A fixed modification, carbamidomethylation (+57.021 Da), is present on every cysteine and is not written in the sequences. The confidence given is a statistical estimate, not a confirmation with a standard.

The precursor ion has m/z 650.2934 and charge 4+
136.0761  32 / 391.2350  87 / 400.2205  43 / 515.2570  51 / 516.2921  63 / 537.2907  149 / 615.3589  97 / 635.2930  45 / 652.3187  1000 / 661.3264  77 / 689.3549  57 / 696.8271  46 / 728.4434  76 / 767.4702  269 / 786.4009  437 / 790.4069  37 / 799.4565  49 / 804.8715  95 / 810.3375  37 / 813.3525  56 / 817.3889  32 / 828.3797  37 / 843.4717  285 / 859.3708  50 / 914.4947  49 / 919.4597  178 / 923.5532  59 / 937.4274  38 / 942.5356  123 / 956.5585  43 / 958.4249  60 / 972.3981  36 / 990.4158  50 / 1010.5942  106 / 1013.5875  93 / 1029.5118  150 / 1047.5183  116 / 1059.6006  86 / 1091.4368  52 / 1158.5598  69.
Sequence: WTWDHTYSEAYEDKPSAEASPK
Reliability: 0.90
Modifications: none | Chemical formula: C117H160N28O40 | Calculated monoisotopic mass: 2597.1347 Da | Protein's organism: Toxoplasma gondii
Fragment assignments:
ion	m/z
y7	689.3549
y8	786.4009
y9	914.4947
y10	1029.5118
y10(2+)	515.2570
y11	1158.5598
y12(2+)	661.3264
y13(2+)	696.8271
y15(2+)	804.8715
b7	990.4158
y12-H2O(2+)	652.3187
b7-H2O	972.3981
imm. Y	136.0761

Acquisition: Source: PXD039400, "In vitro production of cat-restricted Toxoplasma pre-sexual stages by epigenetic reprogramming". Species listed for the study: Homo sapiens and Toxoplasma gondii RH. Experimental condition: strain: RH AP2XII-1 mAID / AP2XI-2 mAID; material: infected human foreskin fibroblast cells; genotype: AP2XII-1 and AP2XI-2 conditional double knockdown (auxin-inducible degron); treatment: indole-3-acetic acid (AP2 depletion); time: 48 h; medium: DMEM with 10% fetal bovine serum. Digestion enzyme: trypsin. For these measurements the instrument was Q Exactive HF.